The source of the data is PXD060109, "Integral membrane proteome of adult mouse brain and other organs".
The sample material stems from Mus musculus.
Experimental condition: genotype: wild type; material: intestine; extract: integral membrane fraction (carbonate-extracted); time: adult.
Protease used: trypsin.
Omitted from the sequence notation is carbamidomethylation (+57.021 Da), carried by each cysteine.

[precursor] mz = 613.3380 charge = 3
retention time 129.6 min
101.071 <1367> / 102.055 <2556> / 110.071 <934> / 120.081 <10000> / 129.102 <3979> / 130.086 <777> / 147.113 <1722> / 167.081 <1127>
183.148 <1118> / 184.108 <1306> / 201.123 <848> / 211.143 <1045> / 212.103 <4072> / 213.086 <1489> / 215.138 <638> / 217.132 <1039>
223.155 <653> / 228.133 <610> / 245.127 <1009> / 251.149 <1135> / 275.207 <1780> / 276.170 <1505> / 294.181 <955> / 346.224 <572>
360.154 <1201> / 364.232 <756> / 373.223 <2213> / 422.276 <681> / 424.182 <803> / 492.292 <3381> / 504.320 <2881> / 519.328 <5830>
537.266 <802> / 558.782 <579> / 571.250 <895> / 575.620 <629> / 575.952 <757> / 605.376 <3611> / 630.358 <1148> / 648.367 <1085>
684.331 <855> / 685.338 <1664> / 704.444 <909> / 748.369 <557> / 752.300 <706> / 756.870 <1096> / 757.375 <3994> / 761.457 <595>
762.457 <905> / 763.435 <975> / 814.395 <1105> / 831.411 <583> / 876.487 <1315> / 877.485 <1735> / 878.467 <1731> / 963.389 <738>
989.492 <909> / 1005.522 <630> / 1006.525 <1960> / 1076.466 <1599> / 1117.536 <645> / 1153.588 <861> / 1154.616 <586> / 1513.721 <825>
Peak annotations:
- 147.113: y1
- 294.181: y2
- 504.320: y4
- 251.149: b2
- 364.232: b3
- 492.292: b4
- 605.376: b5
- 704.444: b6
- 129.102: y1-H2O
- 130.086: y1-NH3
- 276.170: y2-H2O
- 1117.536: y9-NH3
- 558.782: y9-H2O²⁺
- 346.224: b3-H2O
- 223.155: a2
- 101.071: immonium Q
- 110.071: immonium H
- 120.081: immonium F
Rank 1: HLLQIVQQDMQPLFK - firm
Mods: none; Molecular formula: C84H136N22O22S; Monoisotopic mass: 1836.9920 Da; From protein: Exocyst complex component 3-like protein 4 (Exoc3l4, Q6DIA2); Location: 519-533; Taxon: Mus musculus; Stretches of unproven order: H1-L2, Q7-Q11, P12-L13